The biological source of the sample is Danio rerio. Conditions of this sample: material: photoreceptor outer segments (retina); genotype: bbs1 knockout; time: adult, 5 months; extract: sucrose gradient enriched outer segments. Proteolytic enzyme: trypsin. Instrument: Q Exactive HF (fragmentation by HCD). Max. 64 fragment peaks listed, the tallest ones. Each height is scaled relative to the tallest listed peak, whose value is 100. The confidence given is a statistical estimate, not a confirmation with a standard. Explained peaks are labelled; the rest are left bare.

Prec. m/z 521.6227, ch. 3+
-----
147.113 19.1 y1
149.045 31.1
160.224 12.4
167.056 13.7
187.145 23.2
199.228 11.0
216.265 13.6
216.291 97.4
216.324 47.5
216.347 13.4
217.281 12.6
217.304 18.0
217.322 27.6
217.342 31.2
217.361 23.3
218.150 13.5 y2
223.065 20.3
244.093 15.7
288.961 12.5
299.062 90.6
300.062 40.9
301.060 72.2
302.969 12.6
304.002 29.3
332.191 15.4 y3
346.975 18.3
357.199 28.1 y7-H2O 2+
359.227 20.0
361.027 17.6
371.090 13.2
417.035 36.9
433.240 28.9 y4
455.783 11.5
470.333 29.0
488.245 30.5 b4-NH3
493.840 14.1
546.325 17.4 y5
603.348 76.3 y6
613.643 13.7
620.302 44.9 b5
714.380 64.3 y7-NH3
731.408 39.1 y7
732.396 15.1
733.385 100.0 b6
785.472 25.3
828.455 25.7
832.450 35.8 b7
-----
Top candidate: KFQTDIVQGLTNAK
Confidence in the match: near certain, 99%
Chemical formula: C69H115N19O22
Source protein: Sodium/potassium-transporting ATPase subunit alpha (atp1a3b, Q4KMK4)
Species: Danio rerio
Observed mass: 1561.846 Da
Order not fixed by the main ion series: K1-D5